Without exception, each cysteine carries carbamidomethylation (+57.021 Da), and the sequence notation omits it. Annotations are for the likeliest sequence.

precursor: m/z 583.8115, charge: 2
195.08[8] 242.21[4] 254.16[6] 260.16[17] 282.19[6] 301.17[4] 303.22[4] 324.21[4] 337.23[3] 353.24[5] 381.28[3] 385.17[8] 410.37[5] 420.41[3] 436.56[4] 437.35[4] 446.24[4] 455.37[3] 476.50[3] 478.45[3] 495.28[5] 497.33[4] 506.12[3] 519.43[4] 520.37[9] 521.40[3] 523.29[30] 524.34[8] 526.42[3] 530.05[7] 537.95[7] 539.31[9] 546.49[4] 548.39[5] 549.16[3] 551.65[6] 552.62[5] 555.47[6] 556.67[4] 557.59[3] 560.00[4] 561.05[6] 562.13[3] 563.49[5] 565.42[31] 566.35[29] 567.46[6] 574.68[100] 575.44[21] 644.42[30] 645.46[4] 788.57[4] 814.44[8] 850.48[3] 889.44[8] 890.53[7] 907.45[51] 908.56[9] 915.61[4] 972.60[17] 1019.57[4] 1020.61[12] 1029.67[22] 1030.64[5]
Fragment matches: 260.16 y2 +IK | 446.24 y4 +AD | 644.42 y6 +PT | 814.44 y8 +GI | 915.61 y9 +T | 972.60 y10 +G | 1029.67 y11 +G | 195.08 b2 +HG | 353.24 b4 +GT | 523.29 b6 +GI | 907.45 b10 | 1020.61 b11 +I | 242.21 y2-H2O | 889.44 b10-H2O | 495.28 a6 | 574.68 prec-H2O^2 | 524.34 b6 13C | 645.46 y6 13C | 908.56 b10 13C | 1030.64 y11 13C
What it could be:
#1 HGGTGIPTADIK [99%]
Formula: C50H83N15O17
Calculated monoisotopic mass: 1165.6091 Da
Intensity explained: 56%
Cleavages seen: 8 of 11
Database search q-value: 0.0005
From protein: Probable fructose-bisphosphate aldolase (fbaA, P13243)
Observed mass: 1165.608 Da

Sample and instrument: Taxon: Bacillus subtilis subsp. subtilis str. 168. Experimental condition: strain: 168 trp+; material: cells; extract: trypsin digest; method: LTQ Orbitrap Elite, CID. Peptides were produced with trypsin as the protease. Tandem mass spectra were obtained by CID. The fragment scans are low resolution (about ±0.5 m/z).